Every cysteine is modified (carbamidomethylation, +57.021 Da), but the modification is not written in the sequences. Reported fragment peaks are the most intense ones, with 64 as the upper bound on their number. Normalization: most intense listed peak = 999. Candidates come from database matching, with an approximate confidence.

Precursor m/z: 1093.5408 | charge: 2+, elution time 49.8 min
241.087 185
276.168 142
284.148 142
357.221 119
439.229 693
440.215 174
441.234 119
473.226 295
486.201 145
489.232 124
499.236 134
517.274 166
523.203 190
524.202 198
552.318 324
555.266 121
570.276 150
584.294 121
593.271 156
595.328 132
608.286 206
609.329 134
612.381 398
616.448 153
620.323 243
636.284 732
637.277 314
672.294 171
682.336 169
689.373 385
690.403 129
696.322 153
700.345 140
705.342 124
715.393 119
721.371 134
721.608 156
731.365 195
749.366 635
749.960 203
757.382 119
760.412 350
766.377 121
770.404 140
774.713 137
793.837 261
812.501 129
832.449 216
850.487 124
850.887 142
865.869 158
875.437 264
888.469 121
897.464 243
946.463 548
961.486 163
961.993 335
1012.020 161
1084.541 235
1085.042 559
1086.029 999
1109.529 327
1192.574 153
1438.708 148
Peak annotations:
m/z 276.168: y2+
m/z 439.229: y3+
m/z 473.226: internal-TEEL
m/z 523.203: b4+
m/z 552.318: y4+
m/z 555.266: y9++
m/z 636.284: b5+
m/z 689.373: y5+
m/z 731.365: b6-H2O+
m/z 749.366: b6+
m/z 760.412: y6+
m/z 832.449: y14++
m/z 875.437: y7+
m/z 888.469: y15-NH3++
m/z 946.463: y8+
m/z 961.486: y16++
m/z 961.993: y16++ isotope
m/z 1012.020: y17++
m/z 1084.541: p-H2O++
m/z 1085.042: p-NH3++
m/z 1109.529: y9+
Best hit: YTEELLNTLYADAHLYTR
Confidence: secure
Chemical formula: C99H148N24O32
Calculated mass: 2185.0691 Da
Precursor error: -1.0 ppm
Matched intensity: 47%
Cleavages seen: 13 of 17
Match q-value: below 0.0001

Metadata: Sample species: Flavobacterium sp. F52. Sample details: strain: DSM2064 (UW101); material: whole cells; medium: minimal A medium with xyloglucan. Protease: trypsin. Acquisition instrument: Orbitrap Fusion.